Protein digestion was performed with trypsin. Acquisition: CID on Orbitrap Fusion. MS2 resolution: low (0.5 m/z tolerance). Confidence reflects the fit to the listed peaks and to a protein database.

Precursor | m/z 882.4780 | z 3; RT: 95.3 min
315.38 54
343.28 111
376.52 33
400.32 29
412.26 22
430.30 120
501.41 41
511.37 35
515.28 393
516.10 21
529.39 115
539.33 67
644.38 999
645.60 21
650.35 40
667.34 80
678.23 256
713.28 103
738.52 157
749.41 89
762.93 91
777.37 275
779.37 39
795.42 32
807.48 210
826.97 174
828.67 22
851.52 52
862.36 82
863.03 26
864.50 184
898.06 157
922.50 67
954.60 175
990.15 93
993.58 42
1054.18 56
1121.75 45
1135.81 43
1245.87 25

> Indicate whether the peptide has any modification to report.
Yes, it carries a TMT 6/10/11-plex tag on the N-terminus and a TMT 6/10/11-plex tag on K20.

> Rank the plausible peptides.
[+229.1629]-NTRPEAEQQAAVQAALAQYK[+229.1629]
Reliability: 90%

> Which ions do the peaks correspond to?
678.23	b10++
954.60	b16++
826.97	b13++
898.06	b15++
738.52	y4
713.28	b11++
990.15	b17++
762.93	b12++
862.36	b14++
667.34	y3
539.33	y2
922.50	y6
1054.18	b18++
851.52	y5
1121.75	y8
1135.81	b19++
993.58	y7
650.35	y3-NH3

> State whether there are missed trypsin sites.
None present.

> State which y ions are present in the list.
y2, y3, y4, y5, y6, y7 and y8.